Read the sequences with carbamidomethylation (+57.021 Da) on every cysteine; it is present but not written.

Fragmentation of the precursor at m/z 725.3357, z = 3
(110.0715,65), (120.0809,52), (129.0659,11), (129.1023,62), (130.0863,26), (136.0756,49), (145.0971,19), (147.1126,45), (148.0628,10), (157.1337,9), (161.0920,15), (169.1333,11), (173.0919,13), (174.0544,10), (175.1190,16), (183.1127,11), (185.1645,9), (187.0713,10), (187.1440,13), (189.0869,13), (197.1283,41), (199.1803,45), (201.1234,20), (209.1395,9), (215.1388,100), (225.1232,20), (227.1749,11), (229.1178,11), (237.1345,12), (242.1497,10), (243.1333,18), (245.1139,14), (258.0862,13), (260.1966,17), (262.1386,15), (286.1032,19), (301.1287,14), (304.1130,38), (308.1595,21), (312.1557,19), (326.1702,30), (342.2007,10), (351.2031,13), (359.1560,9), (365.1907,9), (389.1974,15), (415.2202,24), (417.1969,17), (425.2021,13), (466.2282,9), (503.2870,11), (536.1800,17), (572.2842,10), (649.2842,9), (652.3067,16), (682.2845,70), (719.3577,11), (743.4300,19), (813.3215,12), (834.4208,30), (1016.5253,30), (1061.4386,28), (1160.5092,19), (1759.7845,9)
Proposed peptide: ELTAGEIYHVTFMPCYDK - 99%
Elemental formula: C98H144N22O30S2; Monoisotopic mass: 2172.9860 Da; Stretches of unproven order: E1-L2, T3-A4, G5-Y8, T11-F12, P14-C15
Peak annotations:
(110.0715,65) Imm-H, (120.0809,52) Imm-F, (129.0659,11) int AG, (129.1023,62) y1-H2O, (130.0863,26) y1-NH3, (136.0756,49) Imm-Y, (145.0971,19) int TA-CO, (147.1126,45) y1, (148.0628,10) ?, (157.1337,9) ?, (161.0920,15) ?, (169.1333,11) ?, (173.0919,13) int TA, (174.0544,10) ?, (175.1190,16) ?, (183.1127,11) int VT-H2O, (185.1645,9) ?, (187.0713,10) int GE, (187.1440,13) ?, (189.0869,13) ?, (197.1283,41) ?, (199.1803,45) ?, (201.1234,20) int VT, (209.1395,9) int HV-CO, (215.1388,100) a2, (225.1232,20) b2-H2O, (227.1749,11) ?, (229.1178,11) ?, (237.1345,12) int HV, (242.1497,10) ?, (243.1333,18) b2, (245.1139,14) y2-NH3, (258.0862,13) ?, (260.1966,17) ?, (262.1386,15) y2, (286.1032,19) ?, (301.1287,14) int YH, (304.1130,38) ?, (308.1595,21) ?, (312.1557,19) ?, (326.1702,30) b3-H2O, (342.2007,10) ?, (351.2031,13) ?, (359.1560,9) int TAGE, (365.1907,9) ?, (389.1974,15) ?, (415.2202,24) b4, (417.1969,17) ?, (425.2021,13) y3, (466.2282,9) ?, (503.2870,11) ?, (536.1800,17) int PCYD, (572.2842,10) ?, (649.2842,9) y10 2+, (652.3067,16) ?, (682.2845,70) y5, (719.3577,11) ?, (743.4300,19) ?, (813.3215,12) y6, (834.4208,30) ?, (1016.5253,30) ?, (1061.4386,28) y8, (1160.5092,19) y9, (1759.7845,9) y14

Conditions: Organisms in this study: Spodoptera frugiperda and Trichoplusia ni. The sample: strain: Sf21; material: cells; extract: tryptic peptides, high pH reversed-phase prefractionated; method: MaxQuant Andromeda peak list, HCD FTMS. The proteins underwent trypsin digestion. These are deconvoluted peaks, so an ion of higher charge, the precursor included, can appear at its 1+ m/z.